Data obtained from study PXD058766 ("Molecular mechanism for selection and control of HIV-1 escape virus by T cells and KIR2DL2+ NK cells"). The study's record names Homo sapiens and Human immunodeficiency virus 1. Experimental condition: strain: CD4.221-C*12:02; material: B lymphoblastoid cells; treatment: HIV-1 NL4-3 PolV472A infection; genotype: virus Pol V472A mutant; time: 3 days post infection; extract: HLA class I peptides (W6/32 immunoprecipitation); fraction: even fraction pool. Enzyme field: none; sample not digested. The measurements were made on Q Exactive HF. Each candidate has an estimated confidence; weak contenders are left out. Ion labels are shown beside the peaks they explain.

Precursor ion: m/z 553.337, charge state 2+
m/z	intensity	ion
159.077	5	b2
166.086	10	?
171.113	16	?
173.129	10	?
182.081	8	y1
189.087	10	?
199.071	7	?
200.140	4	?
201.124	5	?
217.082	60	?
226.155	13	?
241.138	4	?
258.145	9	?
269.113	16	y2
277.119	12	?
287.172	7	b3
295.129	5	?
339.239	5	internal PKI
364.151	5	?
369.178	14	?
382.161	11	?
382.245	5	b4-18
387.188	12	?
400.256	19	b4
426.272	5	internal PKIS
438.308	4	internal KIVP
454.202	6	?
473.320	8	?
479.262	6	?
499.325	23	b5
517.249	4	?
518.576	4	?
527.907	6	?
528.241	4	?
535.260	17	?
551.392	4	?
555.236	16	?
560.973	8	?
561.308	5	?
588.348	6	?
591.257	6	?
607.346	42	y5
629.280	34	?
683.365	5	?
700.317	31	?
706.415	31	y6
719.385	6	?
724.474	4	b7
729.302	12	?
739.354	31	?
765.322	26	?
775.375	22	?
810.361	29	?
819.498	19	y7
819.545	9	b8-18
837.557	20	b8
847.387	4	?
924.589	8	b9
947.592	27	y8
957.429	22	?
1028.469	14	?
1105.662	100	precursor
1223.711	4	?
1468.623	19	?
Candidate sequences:
#1 SAKIVPKISY: almost certain
Elemental formula: C52H88N12O14
Theoretical neutral mass: 1104.6543 Da
Organism: Homo sapiens
Measured neutral mass: 1104.659 Da
Residues the ladder does not order: S1-A2, P6-K7